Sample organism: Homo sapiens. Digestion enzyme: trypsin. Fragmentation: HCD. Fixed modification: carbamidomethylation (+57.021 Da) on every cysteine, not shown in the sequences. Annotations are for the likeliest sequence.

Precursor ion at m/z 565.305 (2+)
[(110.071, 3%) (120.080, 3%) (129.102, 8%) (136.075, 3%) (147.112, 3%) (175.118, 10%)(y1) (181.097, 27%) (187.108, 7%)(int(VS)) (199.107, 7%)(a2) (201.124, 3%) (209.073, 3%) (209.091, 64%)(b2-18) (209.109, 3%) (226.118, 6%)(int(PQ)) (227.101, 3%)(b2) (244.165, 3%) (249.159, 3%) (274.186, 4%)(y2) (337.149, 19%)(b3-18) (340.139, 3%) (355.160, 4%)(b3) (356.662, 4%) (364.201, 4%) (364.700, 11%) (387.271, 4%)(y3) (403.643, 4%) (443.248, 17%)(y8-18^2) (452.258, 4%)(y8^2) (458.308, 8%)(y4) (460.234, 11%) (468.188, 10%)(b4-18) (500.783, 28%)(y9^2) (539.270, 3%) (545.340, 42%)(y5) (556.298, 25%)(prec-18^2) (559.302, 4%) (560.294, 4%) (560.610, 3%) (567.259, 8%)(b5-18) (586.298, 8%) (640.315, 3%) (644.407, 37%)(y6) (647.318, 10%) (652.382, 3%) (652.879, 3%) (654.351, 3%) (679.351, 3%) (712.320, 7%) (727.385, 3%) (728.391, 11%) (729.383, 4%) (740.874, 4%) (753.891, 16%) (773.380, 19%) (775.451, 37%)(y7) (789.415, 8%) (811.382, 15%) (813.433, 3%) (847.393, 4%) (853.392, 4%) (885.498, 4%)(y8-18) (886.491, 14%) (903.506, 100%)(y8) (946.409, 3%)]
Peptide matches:
1. (ac)-SPQMVSAIVR | confident
Formula: C48H84N14O15S | Monoisotopic mass: 1128.5961 Da